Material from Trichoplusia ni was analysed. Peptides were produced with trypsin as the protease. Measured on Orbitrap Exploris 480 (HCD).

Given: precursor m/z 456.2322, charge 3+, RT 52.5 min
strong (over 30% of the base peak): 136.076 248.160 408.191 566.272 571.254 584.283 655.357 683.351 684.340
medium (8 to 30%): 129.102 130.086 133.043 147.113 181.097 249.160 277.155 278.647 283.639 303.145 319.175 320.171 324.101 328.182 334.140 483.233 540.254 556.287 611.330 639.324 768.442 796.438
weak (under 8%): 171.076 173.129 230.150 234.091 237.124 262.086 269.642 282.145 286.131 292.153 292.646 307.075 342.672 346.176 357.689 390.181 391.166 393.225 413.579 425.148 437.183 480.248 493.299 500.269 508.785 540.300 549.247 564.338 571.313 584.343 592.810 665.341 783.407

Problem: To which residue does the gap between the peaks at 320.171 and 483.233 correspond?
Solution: The two peaks differ by 163.062; this matches tyrosine (Y), residue mass 163.063.

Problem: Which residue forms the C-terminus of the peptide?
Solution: Residue: lysine (K).

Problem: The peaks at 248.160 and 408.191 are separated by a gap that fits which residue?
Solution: Between the peaks lies a gap of 160.031, matching cysteine (C) with carbamidomethylation, for which the residue mass is 160.031.

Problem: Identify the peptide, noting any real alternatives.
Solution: {"YRYTVLYC[Carbamidomethyl]TK": 0.99}

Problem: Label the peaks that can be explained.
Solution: y1-H2O = 129.10 | y1-NH3 = 130.09 | imm(C(cam)) = 133.04 | imm(Y) = 136.08 | y1 = 147.11 | y2-H2O = 230.15 | int(C[Carbamidomethyl]T-CO) = 234.09 | y2 = 248.16 | int(LY-CO) = 249.16 | int(C[Carbamidomethyl]T) = 262.09 | int(LY) = 277.16 | b4-H2O++ = 283.64 | y4++ = 286.13 | b4++ = 292.65 | b2-NH3 = 303.15 | b2 = 320.17 | int(YC[Carbamidomethyl]) = 324.10 | y5++ = 342.67 | y3-H2O = 390.18 | y3-NH3 = 391.17 | y3 = 408.19 | int(YC[Carbamidomethyl]T) = 425.15 | int(LYC[Carbamidomethyl]) = 437.18 | b7++ = 480.25 | b3 = 483.23 | a4 = 556.29 | b4-H2O = 566.27 | y4 = 571.25 | b4 = 584.28 | a5 = 655.36 | b5-H2O = 665.34 | b5 = 683.35 | y5 = 684.34 | a6 = 768.44 | y6 = 783.41 | b6 = 796.44

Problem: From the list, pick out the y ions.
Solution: y1, y2, y3, y4, y5 and y6.

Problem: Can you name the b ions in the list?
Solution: b2, b3, b4, b5, b6 and b7.

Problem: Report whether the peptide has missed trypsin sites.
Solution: 1: after R2.

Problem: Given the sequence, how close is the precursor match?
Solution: The calculated m/z comes out at 456.2323, for an error of -0.2 ppm.